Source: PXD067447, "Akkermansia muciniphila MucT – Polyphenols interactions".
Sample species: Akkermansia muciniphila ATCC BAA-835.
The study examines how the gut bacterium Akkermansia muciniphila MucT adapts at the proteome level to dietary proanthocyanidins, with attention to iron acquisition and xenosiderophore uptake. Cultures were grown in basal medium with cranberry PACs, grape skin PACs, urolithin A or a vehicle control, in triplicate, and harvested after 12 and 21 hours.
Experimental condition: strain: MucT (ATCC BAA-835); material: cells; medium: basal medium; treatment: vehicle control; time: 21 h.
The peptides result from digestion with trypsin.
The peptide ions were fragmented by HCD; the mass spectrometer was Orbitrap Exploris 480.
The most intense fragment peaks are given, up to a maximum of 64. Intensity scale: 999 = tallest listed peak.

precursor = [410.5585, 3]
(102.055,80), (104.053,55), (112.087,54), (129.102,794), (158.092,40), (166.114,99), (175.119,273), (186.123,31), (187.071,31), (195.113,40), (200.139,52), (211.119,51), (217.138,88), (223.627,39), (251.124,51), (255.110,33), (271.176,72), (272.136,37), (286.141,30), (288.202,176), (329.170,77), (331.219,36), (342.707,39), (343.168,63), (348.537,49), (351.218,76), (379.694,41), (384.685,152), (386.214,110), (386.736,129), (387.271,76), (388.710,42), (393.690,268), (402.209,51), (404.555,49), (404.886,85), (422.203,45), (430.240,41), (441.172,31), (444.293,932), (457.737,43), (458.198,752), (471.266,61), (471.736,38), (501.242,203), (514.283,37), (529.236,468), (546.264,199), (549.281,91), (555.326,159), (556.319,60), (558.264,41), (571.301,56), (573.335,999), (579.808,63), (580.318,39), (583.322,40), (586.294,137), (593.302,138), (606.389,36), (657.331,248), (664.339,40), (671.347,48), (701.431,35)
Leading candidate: ADRDAKEGVIR
Confidence: 99%
Modifications: none; Molecular formula: C50H88N18O18; Mass error: +1.0 ppm; Share of listed intensity explained: 69%; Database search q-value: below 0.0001; Protein match: Elongation factor Ts (tsf, B2UPX5); Residues: 53-63; Taxon: Akkermansia muciniphila; Neutral mass: 1228.654 Da; Stretches of unproven order: A1-D2, R3-D4
Assigned peaks:
| m/z | ion |
|---|---|
| 175.119 | y1 |
| 288.202 | y2 |
| 387.271 | y3 |
| 444.293 | y4 |
| 573.335 | y5 |
| 701.431 | y6 |
| 351.218 | y6 2+ |
| 386.736 | y7 2+ |
| 348.537 | y9 3+ |
| 187.071 | b2 |
| 458.198 | b4 |
| 529.236 | b5 |
| 657.331 | b6 |
| 329.170 | b6 2+ |
| 393.690 | b7 2+ |
| 422.203 | b8 2+ |
| 471.736 | b9 2+ |
| 158.092 | y1-NH3 |
| 271.176 | y2-NH3 |
| 555.326 | y5-H2O |
| 342.707 | y6-NH3 2+ |
| 571.301 | y10-NH3 2+ |
| 441.172 | b4-NH3 |
| 384.685 | b7-H2O 2+ |
| 501.242 | a5 |
| 404.555 | parent-H2O 3+ |
| 404.886 | parent-NH3 3+ |
| 200.139 | AK internal |
| 272.136 | DR internal |
| 286.141 | EGV internal |
| 471.266 | RDAK internal |
| 102.055 | imm(E) |
| 112.087 | imm(R-NH3) |